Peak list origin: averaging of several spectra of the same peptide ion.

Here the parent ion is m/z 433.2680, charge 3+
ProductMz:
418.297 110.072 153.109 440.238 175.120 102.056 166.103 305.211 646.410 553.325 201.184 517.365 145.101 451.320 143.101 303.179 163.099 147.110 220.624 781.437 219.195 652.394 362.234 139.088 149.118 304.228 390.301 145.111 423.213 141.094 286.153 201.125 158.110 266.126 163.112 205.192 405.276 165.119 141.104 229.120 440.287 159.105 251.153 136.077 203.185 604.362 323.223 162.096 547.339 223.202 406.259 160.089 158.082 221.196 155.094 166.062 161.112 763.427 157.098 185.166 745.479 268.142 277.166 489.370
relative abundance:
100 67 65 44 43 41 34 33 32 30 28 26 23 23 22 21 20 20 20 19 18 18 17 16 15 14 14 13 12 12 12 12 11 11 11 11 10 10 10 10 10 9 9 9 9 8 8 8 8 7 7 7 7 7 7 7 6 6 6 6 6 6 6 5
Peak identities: y1 (175.120), y2 (303.179), y3 (440.238), y3²⁺ (220.624), y4 (553.325), y4²⁺ (277.166), y5 (652.394), y6 (781.437), b1 (418.297), b2 (517.365), b3 (646.410), b4 (745.479), y2-NH3 (286.153), y3-NH3 (423.213), y6-H2O (763.427), a1 (390.301), a2 (489.370), int VE-CO (201.125), int VE (229.120), int IH (251.153), int HQ (266.126), E immonium (102.056), H immonium (110.072), whole tag (305.211)
Candidates, best first:
- (+304.21)-LVEVIHQR: confident
Modified residues: an iTRAQ 8-plex tag on the N-terminus | Calculated mass: 1296.7821 Da | Matched intensity: 52% | Protein match: Dipeptidyl carboxypeptidase (dcp, P24171) | Protein's organism: Escherichia coli | Residues the ladder does not order: none

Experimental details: Species of origin: Escherichia coli. Fragmentation type: HCD.